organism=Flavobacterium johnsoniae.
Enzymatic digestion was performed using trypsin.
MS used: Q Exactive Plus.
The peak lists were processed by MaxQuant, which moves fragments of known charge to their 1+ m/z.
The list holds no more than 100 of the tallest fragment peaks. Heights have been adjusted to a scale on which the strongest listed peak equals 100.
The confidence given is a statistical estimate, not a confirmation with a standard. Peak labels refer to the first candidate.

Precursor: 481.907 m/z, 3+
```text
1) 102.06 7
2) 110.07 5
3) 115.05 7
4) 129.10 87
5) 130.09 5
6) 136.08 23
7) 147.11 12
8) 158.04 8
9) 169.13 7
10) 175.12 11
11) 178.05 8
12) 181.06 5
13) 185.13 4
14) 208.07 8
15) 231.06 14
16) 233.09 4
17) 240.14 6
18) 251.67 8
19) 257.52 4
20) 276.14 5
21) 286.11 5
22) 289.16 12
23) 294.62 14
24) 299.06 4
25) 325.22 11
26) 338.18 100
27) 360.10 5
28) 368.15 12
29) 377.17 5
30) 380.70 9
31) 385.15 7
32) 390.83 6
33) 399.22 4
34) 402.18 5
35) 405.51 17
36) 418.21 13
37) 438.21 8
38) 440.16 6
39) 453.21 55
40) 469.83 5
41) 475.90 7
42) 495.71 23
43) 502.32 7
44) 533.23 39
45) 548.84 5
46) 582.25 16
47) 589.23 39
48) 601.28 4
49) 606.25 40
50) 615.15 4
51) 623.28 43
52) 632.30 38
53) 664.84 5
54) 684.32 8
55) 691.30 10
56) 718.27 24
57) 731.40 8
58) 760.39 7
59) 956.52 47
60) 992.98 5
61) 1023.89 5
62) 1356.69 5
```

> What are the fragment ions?
102.06	immonium E
175.12	y1
231.06	b2
289.16	y2
325.22	int KPV
360.10	b3
380.70	y6 2+
418.21	y3
475.90	parent-H2O 3+
533.23	y4
632.30	y5
664.84	y11 2+
684.32	b6
760.39	y6
956.52	y8

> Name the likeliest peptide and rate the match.
N(+0.98)DEKPVKVDENR
Assignment confidence: 0.99

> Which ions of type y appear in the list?
y1, y2, y3, y4, y5, y6, y8 and y11.

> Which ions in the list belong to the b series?
b2, b3 and b6.

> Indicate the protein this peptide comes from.
Biopolymer transporter ExbD (Fjoh_0491, A5FMP2), residues 65 to 76.